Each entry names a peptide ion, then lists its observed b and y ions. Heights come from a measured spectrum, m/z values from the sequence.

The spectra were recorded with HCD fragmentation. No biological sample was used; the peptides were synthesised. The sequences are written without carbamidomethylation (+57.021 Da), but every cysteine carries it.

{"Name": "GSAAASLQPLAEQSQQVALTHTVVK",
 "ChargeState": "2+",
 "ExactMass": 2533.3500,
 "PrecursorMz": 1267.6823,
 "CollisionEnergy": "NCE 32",
 "x": [147.113,216.098,246.181,287.135,345.250,358.172,445.204,446.297,558.288,583.356,684.404,686.347,797.488,868.525,896.484,925.013,967.594,1095.652,1223.711,1310.743,1438.801,1567.844,1638.881,1849.018,1850.961,1977.076],
 "int": [70,69,66,248,87,194,249,161,348,240,334,188,155,426,60,448,217,121,81,236,175,243,244,999,305,95],
 "ion": ["y1","b3","y2","b4","y3","b5","b6","y4","b7","y5","y6","b8","y7","y8","b10","y17^2+","y9","y10","y11","y12","y13","y14","y15","y17","b19","y18"]}

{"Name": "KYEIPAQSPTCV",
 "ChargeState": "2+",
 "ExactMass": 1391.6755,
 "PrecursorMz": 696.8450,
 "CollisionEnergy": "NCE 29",
 "x": [118.086,278.117,292.166,379.165,415.724,421.208,459.240,476.217,534.292,558.290,563.249,631.345,638.306,691.308,702.382,762.345,830.441,859.398,917.473,972.482,1014.525,1115.573,1275.604],
 "int": [35,675,83,103,13,140,32,736,999,31,424,40,37,41,75,26,258,918,374,37,13,194,28],
 "ion": ["y1","y2","b2","y3","b7^2+","b3","b8^2+","y4","b4","b10^2+","y5","b5","b11^2+","y6","b6","y7","b7","y8","b8","y9","b9","b10","b11"]}

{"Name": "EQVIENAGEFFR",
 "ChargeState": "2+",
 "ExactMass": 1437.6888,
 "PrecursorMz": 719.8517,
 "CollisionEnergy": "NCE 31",
 "x": [175.119,258.108,322.187,357.177,469.256,470.261,655.320,655.330,713.346,726.357,840.400,841.405,969.442,970.448,1082.526,1181.595],
 "int": [175,670,55,450,178,52,358,358,56,327,615,167,999,334,749,547],
 "ion": ["y1","b2","y2","b3","y3","b4","y5","y11^2+","b6","y6","y7","b8","y8","b9","y9","y10"]}

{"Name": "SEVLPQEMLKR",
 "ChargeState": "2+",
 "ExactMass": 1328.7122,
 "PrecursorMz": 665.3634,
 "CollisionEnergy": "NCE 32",
 "x": [175.119,217.082,316.150,451.250,507.792,547.338,676.381,804.440,901.492,1014.576,1113.645],
 "int": [211,563,471,408,93,37,70,69,999,106,32],
 "ion": ["y1","b2","b3","y7^2+","y8^2+","y4","y5","y6","y7","y8","y9"]}

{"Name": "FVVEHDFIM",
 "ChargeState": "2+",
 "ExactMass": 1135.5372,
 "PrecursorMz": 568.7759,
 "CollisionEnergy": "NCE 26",
 "x": [150.058,247.144,263.142,874.409,890.408,987.493,989.476],
 "int": [999,141,361,875,392,472,72],
 "ion": ["y1","b2","y2","b7","y7","b8","y8"]}

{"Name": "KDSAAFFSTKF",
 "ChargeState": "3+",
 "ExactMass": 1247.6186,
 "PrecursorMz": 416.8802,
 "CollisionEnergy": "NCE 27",
 "x": [166.084,166.086,241.634,244.129,294.181,315.168,384.190,388.703,395.229,402.198,473.235,482.261,620.304,629.329,767.372,776.398],
 "int": [456,456,39,217,432,340,55,24,244,172,934,999,836,532,56,41],
 "ion": ["b3^2+","y1","y4^2+","b2","y2","y5^2+","b7^2+","y6^2+","y3","b4","b5","y4","b6","y5","b7","y6"]}

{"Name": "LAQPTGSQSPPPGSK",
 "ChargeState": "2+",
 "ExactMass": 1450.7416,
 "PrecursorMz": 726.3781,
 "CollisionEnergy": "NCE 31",
 "x": [147.113,185.128,234.145,291.166,313.187,388.219,485.272,521.762,570.288,582.325,634.318,669.357,797.415,870.432,884.447,941.469,1042.516,1139.569],
 "int": [40,225,32,24,321,109,134,17,700,496,95,139,57,29,42,134,99,999],
 "ion": ["y1","b2","y2","y3","b3","y4","y5","y11^2+","y12^2+","y6","y13^2+","y7","y8","b9","y9","y10","y11","y12"]}

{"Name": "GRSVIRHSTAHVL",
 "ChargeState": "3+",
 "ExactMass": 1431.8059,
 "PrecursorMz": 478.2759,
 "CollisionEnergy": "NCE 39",
 "x": [132.102,214.130,231.170,335.211,403.741,447.257,497.781,533.299,601.829,669.415,1065.591],
 "int": [131,66,72,63,51,80,371,999,538,47,59],
 "ion": ["y1","b2","y2","b6^2+","b7^2+","b8^2+","b9^2+","b10^2+","b11^2+","b6","b10"]}

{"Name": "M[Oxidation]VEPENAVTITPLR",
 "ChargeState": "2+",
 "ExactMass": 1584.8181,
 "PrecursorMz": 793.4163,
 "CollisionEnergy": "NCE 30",
 "x": [175.119,247.111,376.154,385.256,486.303,599.388,605.843,700.435,787.329,799.504,870.541,886.398,984.584,1113.626,1210.679,1339.722],
 "int": [85,689,790,212,234,82,159,351,49,196,99,28,142,60,999,156],
 "ion": ["y1","b2","b3","y3","y4","y5","y11^2+","y6","b7","y7","y8","b8","y9","y10","y11","y12"]}

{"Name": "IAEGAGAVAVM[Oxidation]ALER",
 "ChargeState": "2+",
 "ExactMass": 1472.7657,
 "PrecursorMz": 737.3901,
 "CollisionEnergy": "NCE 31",
 "x": [175.119,185.128,304.162,314.171,371.193,417.246,442.230,452.750,488.283,499.251,516.779,570.288,580.808,635.318,645.330,669.357,680.848,734.387,740.394,805.424,839.462,904.492,975.529,1032.551,1103.588,1160.609,1289.652,1360.689],
 "int": [119,473,82,103,122,60,88,28,111,75,11,151,15,247,49,83,22,367,38,999,19,705,243,823,171,370,147,43],
 "ion": ["y1","b2","y2","b3","b4","y3","b5","y8^2+","y4","b6","y10^2+","b7","y12^2+","y5","y13^2+","b8","y14^2+","y6","b9","y7","b10","y8","y9","y10","y11","y12","y13","y14"]}

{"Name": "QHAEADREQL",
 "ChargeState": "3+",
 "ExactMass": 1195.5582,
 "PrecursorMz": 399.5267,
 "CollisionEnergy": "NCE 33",
 "x": [132.102,266.125,337.162,466.204,469.210,660.331],
 "int": [999,492,451,287,595,205],
 "ion": ["y1","b2","b3","b4","b8^2+","y5"]}

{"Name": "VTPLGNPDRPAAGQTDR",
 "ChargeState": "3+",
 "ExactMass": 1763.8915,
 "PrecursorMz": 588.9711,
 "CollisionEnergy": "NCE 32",
 "x": [175.119,201.123,486.254,543.768,576.274,592.294,649.316,677.827,734.369,782.895,815.401],
 "int": [110,267,85,10,13,354,99,932,415,999,48],
 "ion": ["y1","b2","y9^2+","y10^2+","y5","y11^2+","y12^2+","y13^2+","y14^2+","y15^2+","y8"]}

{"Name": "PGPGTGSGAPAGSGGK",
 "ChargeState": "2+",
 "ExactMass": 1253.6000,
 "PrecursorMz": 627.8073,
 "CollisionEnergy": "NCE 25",
 "x": [147.113,155.081,204.134,252.134,261.156,309.156,348.188,405.209,410.203,467.225,550.770,554.257,573.299,579.281,644.336,682.315,701.358,788.390,845.411,946.459,994.459,1003.480,1100.533,1157.555],
 "int": [11,63,16,27,30,54,27,43,95,30,999,40,201,377,18,117,54,65,183,127,21,40,21,23],
 "ion": ["y1","b2","y2","b3","y3","b4","y4","y5","b5","b6","y14^2+","b7","y7","y15^2+","y8","b9","y9","y10","y11","y12","b13","y13","y14","y15"]}

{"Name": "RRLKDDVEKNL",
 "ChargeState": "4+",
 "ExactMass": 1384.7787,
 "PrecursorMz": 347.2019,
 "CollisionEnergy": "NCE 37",
 "x": [132.102,157.108,213.650,223.810,246.145,262.152,277.698,295.175,313.210,335.211,374.240,392.725,418.902,426.294,442.259,503.282,506.780,554.389,570.828,669.415,784.442],
 "int": [65,70,38,47,38,100,84,10,23,401,48,999,10,65,78,22,97,9,27,16,12],
 "ion": ["y1","b2^2+","b3^2+","b5^3+","y2","b6^3+","b4^2+","b7^3+","b2","b5^2+","y3","b6^2+","b10^3+","b3","b7^2+","y4","b8^2+","b4","b9^2+","b5","b6"]}